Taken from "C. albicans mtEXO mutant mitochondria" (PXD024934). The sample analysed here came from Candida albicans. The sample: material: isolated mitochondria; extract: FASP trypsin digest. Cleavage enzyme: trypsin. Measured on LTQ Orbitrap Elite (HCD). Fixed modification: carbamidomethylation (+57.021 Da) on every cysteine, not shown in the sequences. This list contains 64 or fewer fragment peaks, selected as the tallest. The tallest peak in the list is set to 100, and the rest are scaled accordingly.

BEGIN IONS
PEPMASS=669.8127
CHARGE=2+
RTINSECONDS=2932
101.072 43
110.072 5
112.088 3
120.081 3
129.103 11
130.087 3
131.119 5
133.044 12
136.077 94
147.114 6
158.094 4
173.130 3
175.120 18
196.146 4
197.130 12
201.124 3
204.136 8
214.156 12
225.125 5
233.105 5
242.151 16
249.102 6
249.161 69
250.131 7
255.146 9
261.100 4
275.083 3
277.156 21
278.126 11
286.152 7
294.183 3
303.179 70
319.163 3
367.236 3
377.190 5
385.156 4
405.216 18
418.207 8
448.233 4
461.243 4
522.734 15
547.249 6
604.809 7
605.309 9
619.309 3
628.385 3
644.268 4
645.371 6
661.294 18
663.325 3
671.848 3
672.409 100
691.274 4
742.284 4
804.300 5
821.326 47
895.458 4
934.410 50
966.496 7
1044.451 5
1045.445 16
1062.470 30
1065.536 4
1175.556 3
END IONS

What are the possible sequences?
{"YLQLCNEDQR": "very high"}

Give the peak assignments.
136.077 [imm. Y], 303.179 [y2], 249.161 [a2], 934.410 [y7], 821.326 [y6], 101.072 [imm. Q], 1062.470 [y8], 277.156 [b2], 661.294 [y5], 175.120 [y1], 405.216 [b3], 1045.445 [y8-NH3], 242.151 [internal-LQ], 522.734 [y8-H2O++], 214.156 [internal-LQ-CO], 133.044 [imm. C(cam)], 418.207 [y3], 286.152 [y2-NH3], 547.249 [y4], 804.300 [y6-NH3], 1044.451 [y8-H2O], 644.268 [y5-NH3], 158.094 [y1-NH3], 112.088 [imm. R-NH3], 275.083 [internal-CN], 1175.556 [y9]